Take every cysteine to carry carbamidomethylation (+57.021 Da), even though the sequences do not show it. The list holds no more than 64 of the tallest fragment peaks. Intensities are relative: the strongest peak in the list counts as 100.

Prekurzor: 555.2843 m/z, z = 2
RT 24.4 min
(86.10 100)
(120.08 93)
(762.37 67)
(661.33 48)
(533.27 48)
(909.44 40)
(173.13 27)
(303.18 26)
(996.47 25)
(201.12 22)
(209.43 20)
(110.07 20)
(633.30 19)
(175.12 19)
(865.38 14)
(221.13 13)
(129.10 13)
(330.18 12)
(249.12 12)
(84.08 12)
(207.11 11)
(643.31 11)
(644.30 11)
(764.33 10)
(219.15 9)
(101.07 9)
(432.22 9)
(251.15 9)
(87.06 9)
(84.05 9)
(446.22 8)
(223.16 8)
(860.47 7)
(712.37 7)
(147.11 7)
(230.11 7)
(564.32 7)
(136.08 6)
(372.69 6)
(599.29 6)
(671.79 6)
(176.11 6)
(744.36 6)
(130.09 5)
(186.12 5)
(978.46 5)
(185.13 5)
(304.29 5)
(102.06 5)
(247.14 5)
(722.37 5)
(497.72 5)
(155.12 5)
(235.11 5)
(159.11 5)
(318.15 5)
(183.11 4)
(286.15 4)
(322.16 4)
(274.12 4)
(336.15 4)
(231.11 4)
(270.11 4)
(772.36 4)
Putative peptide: LSFTQTEQR
Probability: 0.99
Competing matches: none found
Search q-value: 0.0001
Neutral mass: 1108.554 Da
Residues the ladder does not order: none
What each peak is: immonium E-H2O 84.05, immonium L/I 86.10, immonium Q 101.07, immonium E 102.06, immonium F 120.08, a2 173.13, y1 175.12, b2-H2O 183.11, b2 201.12, int. SF-CO 207.11, int. FT-CO 221.13, int. TQ 230.11, int. FT-H2O 231.11, int. SF 235.11, int. FT 249.12, y2-NH3 286.15, y2 303.18, int. SFT-H2O 318.15, y5-H2O++ 322.16, b3-H2O 330.18, int. SFT 336.15, y6-H2O++ 372.69, y3 432.22, y7-H2O++ 446.22, y4 533.27, y5-H2O 643.31, y5-NH3 644.30, y5 661.33, y6-H2O 744.36, y6 762.37, y7 909.44, y8-H2O 978.46, y8 996.47

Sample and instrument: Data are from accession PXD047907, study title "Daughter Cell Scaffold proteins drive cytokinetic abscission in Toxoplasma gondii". The biological material was derived from Toxoplasma gondii GT1. The study characterises Daughter Cell Scaffold proteins (DCS1, DCS2, PP2A-B2/DCS3) needed for cytokinetic abscission in Toxoplasma gondii tachyzoites. HA-tagged auxin-degradable strains and the parental Tir1 strain were used in anti-HA co-immunoprecipitations, with input and bound fractions analysed by mass spectrometry to find interacting partners. The sample: material: tachyzoites. Proteins were digested with trypsin. Instrument of acquisition: Q Exactive.